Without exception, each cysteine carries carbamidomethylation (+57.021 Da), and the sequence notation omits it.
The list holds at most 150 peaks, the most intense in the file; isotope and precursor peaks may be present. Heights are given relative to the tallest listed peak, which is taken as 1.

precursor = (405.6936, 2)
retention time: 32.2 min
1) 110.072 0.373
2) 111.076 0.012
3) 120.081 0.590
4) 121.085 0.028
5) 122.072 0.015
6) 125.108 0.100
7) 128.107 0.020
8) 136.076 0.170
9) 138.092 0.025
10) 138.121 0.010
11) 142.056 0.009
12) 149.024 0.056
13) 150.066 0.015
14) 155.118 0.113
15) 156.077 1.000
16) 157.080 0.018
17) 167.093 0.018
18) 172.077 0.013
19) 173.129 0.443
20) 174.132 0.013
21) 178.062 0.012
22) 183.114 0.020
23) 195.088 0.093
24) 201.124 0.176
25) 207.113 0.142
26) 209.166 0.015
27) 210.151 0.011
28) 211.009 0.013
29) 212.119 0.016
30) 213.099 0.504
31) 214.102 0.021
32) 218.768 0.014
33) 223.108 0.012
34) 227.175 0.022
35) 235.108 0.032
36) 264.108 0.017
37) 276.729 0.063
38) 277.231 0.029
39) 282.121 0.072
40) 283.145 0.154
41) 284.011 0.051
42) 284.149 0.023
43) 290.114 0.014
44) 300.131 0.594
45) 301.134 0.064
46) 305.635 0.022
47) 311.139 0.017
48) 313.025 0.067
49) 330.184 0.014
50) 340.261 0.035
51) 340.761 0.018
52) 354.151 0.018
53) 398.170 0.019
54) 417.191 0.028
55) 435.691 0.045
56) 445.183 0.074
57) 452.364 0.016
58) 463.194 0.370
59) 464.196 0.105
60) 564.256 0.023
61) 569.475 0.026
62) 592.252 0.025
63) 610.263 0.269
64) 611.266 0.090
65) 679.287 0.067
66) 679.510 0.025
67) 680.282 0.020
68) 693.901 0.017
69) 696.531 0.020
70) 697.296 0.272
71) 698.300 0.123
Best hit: LSFYSGH
Match confidence: secure
Modifications: none; Molecular formula: C38H51N9O11; Calculated monoisotopic mass: 809.3708 Da; Precursor mass error: +2.3 ppm; Share of listed intensity explained: 85%; Observed mass: 809.373 Da
Ion assignments: 156.08 is y1, 213.10 is y2, 300.13 is y3, 463.19 is y4, 610.26 is y5, 305.64 is y5(2+), 697.30 is y6, 201.12 is b2, 195.09 is y2-H2O, 282.12 is y3-H2O, 445.18 is y4-H2O, 592.25 is y5-H2O, 679.29 is y6-H2O, 183.11 is b2-H2O, 330.18 is b3-H2O, 173.13 is a2, 207.11 is internal SF-CO, 235.11 is internal SF, 283.15 is internal FY-CO, 311.14 is internal FY, 398.17 is internal SFY, 110.07 is imm. H, 120.08 is imm. F, 136.08 is imm. Y, 111.08 is imm. H+i, 121.09 is imm. F+i, 157.08 is y1+i, 174.13 is a2+i, 214.10 is y2+i, 284.15 is internal FY-CO+i, 301.13 is y3+i, 464.20 is y4+i, 611.27 is y5+i, 698.30 is y6+i

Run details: Sample origin: Homo sapiens. The spectra were recorded with HCD fragmentation.